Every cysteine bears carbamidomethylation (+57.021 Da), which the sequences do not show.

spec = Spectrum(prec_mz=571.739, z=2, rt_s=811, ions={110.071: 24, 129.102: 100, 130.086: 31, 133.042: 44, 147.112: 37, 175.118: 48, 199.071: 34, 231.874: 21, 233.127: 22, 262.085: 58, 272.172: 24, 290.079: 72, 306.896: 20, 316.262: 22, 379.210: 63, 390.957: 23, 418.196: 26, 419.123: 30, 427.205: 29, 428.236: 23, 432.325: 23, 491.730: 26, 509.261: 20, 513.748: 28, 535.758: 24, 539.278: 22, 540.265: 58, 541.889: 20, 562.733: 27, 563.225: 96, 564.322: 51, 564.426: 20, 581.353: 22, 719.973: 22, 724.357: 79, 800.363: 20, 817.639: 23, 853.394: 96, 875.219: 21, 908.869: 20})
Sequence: CEECGKGFR (prob. 99%)
Neutral mass: 1141.463 Da; Order not fixed by the main ion series: G5-K6, G7-F8
Assigned peaks: a1 (133.042), y1 (175.118), a2 (262.085), b2 (290.079), y3 (379.210), y7-H2O++ (418.196), b3 (419.123), y7++ (427.205), y8++ (491.730), prec-H2O++ (562.733), prec-NH3++ (563.225), y5 (564.322), y6 (724.357), y7 (853.394)

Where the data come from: Fragmentation by HCD. Sample: chemically synthesised peptides.